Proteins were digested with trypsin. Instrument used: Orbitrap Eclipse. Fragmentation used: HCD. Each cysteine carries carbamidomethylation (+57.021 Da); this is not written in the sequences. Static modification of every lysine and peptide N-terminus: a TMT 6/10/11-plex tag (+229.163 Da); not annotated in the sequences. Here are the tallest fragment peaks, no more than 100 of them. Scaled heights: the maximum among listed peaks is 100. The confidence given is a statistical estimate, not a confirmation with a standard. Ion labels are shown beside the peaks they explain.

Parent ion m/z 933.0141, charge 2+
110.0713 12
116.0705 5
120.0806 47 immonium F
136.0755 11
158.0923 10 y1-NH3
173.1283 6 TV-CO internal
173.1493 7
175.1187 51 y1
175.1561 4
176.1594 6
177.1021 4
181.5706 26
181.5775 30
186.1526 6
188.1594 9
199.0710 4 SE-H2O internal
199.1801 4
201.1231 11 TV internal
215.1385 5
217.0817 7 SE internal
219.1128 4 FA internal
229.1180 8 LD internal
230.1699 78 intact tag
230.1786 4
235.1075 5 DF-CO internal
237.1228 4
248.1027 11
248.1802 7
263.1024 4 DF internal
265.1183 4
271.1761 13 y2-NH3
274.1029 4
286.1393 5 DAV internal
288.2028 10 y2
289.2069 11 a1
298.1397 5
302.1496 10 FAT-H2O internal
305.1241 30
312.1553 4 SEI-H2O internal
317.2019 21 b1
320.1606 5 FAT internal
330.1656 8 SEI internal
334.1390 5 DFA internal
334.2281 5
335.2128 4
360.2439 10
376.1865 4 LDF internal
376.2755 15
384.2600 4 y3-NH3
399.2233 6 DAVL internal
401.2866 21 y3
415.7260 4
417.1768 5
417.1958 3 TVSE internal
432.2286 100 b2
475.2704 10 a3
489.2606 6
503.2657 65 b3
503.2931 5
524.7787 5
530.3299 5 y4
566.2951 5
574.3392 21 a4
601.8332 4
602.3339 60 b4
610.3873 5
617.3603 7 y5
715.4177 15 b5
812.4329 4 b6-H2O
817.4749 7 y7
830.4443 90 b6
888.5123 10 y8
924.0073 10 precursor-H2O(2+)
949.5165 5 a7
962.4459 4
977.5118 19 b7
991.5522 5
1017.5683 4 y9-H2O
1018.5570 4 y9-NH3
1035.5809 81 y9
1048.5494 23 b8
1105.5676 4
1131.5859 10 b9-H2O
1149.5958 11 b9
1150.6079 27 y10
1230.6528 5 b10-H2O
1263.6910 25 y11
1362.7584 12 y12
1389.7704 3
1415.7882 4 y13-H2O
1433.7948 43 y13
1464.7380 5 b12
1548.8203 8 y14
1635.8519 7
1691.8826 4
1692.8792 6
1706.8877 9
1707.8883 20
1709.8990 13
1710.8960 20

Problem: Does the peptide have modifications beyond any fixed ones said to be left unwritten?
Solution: None to report.

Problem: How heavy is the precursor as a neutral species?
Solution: 1864.014 Da, which is the difference m/z − 1.00728 multiplied by 2.

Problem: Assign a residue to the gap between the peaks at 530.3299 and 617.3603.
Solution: Delta = 87.0304; match: serine (S) (residue mass 87.0320).

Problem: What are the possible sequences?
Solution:
1) SDAVLDFATVSEILR - very high, 99%